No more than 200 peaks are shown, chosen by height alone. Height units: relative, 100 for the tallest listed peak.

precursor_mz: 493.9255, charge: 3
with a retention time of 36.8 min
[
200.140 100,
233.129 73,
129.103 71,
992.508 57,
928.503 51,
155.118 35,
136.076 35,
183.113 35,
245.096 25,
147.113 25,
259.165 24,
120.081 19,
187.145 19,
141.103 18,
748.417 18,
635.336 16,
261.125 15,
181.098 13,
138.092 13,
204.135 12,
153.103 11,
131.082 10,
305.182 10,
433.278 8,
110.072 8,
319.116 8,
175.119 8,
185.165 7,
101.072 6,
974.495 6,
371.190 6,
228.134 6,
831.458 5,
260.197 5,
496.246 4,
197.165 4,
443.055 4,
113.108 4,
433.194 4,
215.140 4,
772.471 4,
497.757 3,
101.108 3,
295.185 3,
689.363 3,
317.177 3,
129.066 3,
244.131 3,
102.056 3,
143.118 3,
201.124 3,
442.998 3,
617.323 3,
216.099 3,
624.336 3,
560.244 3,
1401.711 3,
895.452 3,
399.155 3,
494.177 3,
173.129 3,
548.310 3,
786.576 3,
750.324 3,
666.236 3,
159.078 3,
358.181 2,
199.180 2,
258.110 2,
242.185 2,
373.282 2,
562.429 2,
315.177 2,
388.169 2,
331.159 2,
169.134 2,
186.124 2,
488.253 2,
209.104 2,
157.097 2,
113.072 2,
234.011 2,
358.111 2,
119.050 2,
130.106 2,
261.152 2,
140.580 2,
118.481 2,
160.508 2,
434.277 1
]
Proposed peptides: {"NLPYPM[+15.9949]ISDKTGK": 0.99}
Modifications: oxidation on M6 | Chemical formula: C65H106N16O21S | Calculated monoisotopic mass: 1478.7439 Da | Precursor mass error: +7.3 ppm | Matched intensity: 42% | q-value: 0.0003
Annotation:
mz,ion
101.108,imm. K
129.103,y1-H2O
130.106,y1-H2O M+1
136.076,imm. Y
147.113,y1
186.124,y2-H2O
200.140,a2
204.135,y2
228.134,b2
305.182,y3
331.159,internal SDK
358.181,internal PM[+15.9949]I
433.278,y4
434.277,y4 M+1
488.253,b4
548.310,y5
617.323,y6-H2O
635.336,y6
748.417,y7
831.458,y8-CH4SO
895.452,y8
974.495,y9-H2O
992.508,y9

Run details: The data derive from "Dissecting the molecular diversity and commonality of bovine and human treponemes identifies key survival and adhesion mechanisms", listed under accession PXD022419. Conditions of this sample: material: cell pellet. The digest was prepared with trypsin. Acquisition was done on Q Exactive.